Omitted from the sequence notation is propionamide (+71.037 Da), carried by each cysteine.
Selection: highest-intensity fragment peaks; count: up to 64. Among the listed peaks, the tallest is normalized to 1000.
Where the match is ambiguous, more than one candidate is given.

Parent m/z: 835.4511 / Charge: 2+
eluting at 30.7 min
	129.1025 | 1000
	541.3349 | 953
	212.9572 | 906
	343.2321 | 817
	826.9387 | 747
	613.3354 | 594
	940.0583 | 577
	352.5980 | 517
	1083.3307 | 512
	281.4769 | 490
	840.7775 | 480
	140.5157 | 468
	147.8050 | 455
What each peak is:
mz,ion
343.2321,y3
541.3349,y5
613.3354,b5
129.1025,y1-H2O
826.9387,precursor-NH3++
Top candidate: IKQQDQTCIPTPVK
ID confidence: 60%
Observed mass: 1668.888 Da

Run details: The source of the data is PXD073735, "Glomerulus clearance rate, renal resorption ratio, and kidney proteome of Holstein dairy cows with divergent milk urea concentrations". Source species: Bos taurus. Experimental condition: strain: German Holstein; material: kidney cortex and medulla; medium: total mixed ration, 15% crude protein. The protein sample was treated with trypsin for digestion. Source instrument: Q Exactive HF.